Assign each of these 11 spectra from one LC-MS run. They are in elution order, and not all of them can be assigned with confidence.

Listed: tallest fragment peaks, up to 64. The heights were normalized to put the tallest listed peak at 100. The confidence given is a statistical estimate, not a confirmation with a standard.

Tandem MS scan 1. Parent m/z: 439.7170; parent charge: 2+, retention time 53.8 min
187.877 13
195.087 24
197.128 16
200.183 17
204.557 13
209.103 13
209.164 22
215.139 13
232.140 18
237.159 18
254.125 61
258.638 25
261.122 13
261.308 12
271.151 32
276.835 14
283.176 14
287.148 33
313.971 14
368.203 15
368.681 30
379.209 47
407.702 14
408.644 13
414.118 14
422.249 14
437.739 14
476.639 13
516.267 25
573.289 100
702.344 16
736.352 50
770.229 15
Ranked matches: unassigned

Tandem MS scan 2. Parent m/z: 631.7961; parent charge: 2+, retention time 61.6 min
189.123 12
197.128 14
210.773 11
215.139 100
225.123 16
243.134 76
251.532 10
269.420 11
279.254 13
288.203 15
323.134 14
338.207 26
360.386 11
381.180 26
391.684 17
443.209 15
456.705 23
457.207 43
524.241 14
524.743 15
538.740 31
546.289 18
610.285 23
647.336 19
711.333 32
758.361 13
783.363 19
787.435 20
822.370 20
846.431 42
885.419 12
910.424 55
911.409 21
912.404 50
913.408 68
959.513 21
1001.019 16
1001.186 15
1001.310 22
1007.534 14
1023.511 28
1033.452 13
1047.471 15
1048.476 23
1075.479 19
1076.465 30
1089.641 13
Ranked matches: no peptide assigned

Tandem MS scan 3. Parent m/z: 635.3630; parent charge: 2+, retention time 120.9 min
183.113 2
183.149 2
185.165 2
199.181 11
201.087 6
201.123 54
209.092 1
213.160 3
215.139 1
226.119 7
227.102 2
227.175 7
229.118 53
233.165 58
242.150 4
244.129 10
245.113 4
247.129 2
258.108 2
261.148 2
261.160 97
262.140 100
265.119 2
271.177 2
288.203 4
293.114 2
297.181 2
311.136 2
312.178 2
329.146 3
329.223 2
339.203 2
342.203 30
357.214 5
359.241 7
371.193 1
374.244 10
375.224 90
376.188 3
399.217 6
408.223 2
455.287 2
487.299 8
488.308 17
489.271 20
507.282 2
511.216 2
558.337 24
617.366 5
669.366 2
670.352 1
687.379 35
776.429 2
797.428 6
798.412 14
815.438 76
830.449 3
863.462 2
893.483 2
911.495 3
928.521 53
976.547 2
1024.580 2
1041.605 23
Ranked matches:
  QLRDNRQAIR: toss-up
Assignments: 242.150: b2; 271.177: y2-NH3; 288.203: y2; 359.241: y3; 487.299: y4

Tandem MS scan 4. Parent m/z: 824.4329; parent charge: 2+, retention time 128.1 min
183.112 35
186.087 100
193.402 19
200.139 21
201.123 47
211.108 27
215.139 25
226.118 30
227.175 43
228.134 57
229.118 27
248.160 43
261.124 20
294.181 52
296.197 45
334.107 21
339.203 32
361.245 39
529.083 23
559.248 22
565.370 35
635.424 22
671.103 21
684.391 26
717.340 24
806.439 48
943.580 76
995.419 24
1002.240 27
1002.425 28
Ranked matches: no peptide assigned

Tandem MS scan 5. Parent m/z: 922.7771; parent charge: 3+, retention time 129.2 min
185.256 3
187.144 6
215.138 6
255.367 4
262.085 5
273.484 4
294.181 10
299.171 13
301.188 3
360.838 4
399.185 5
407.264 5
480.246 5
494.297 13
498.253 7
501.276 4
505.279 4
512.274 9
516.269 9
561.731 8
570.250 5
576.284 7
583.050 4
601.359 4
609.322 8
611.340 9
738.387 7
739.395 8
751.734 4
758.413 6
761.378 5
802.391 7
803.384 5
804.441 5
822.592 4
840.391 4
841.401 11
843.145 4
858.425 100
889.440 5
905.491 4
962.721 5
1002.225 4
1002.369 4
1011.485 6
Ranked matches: not identified

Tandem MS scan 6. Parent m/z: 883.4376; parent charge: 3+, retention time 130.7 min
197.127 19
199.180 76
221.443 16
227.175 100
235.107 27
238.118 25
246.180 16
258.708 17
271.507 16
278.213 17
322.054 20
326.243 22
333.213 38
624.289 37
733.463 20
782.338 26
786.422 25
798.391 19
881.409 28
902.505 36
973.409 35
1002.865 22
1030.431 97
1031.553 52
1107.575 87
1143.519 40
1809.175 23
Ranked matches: unknown

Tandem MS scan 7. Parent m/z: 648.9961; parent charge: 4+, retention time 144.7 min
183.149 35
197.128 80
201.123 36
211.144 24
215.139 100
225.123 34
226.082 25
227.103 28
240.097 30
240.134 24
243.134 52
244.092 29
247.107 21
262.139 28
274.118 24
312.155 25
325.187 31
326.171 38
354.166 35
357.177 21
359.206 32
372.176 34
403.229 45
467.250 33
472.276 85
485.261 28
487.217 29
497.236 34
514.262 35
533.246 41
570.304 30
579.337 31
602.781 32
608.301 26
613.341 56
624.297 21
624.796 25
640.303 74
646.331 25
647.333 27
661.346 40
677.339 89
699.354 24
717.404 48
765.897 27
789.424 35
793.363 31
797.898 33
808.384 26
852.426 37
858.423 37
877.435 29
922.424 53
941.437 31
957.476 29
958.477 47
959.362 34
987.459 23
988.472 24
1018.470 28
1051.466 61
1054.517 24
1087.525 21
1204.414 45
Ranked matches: none found

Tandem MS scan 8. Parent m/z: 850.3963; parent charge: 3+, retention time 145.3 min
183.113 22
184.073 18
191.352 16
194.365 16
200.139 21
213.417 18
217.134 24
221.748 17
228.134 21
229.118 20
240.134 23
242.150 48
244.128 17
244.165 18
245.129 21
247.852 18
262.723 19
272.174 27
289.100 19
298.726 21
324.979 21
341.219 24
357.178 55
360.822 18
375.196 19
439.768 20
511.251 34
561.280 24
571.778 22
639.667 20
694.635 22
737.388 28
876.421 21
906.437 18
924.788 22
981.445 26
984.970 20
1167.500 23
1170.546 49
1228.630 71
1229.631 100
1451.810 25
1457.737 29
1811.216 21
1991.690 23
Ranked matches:
  WIGGHGTSM(ox)GGIIVDAGTFDWGNGK: toss-up
Assignments: 272.174: a2; 375.196: y4; 561.280: y5; 981.445: y9; 1167.500: y11; 1170.546: b12

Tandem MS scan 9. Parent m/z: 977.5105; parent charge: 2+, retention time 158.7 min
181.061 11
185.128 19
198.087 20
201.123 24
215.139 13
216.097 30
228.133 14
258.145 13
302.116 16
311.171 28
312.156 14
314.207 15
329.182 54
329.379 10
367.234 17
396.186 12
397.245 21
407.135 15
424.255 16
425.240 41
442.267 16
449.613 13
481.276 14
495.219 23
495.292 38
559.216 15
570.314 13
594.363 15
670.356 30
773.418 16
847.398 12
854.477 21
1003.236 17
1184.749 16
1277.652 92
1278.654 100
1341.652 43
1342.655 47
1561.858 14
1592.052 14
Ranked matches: no peptide assigned
Seems to contain ions of: QSLLAVPGM(ox)GEAITGFAFK, 2+, precursor 977.01. Ions: 216.097: b2; 329.182: b3; 442.267: b4; 670.356: y6; 854.477: y8; 1341.652: y13

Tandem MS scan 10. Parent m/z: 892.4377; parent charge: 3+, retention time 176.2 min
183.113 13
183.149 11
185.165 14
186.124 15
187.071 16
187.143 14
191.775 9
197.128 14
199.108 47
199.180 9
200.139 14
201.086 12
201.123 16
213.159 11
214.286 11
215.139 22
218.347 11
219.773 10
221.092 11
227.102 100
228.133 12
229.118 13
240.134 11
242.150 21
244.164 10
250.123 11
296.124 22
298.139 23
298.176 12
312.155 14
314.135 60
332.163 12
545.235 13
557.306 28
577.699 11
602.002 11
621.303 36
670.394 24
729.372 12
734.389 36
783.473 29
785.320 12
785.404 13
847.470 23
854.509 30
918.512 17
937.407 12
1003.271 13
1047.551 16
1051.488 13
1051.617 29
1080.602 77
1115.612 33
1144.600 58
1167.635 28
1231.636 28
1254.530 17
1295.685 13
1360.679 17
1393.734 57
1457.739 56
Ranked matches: no confident match
Seems to contain ions of: LQNEGYNVGELPESPEALLAM(ox)LDR, 3+, precursor 892.11. Ions: 242.150: b2; 621.303: y5; 734.389: y6; 847.470: y7; 918.512: y8; 1047.551: y9; 1144.600: y10; 1231.636: y11; 1360.679: y12; 1457.739: y13

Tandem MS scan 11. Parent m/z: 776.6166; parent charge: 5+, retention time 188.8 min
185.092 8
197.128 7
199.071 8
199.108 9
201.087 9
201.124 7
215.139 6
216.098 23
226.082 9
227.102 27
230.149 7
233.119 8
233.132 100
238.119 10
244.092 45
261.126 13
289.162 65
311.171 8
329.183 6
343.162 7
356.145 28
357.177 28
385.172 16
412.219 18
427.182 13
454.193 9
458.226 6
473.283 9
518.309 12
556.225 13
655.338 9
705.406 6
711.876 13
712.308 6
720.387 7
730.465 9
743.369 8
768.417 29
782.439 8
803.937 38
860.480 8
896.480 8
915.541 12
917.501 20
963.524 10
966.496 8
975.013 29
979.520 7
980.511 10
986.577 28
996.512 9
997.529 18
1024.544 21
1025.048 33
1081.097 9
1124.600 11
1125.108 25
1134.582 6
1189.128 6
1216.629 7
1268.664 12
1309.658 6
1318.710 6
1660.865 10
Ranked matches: not identified

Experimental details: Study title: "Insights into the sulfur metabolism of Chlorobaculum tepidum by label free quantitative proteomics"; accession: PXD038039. The sample originates from Chlorobaculum tepidum TLS. The digest was prepared with trypsin. Fragmented by HCD.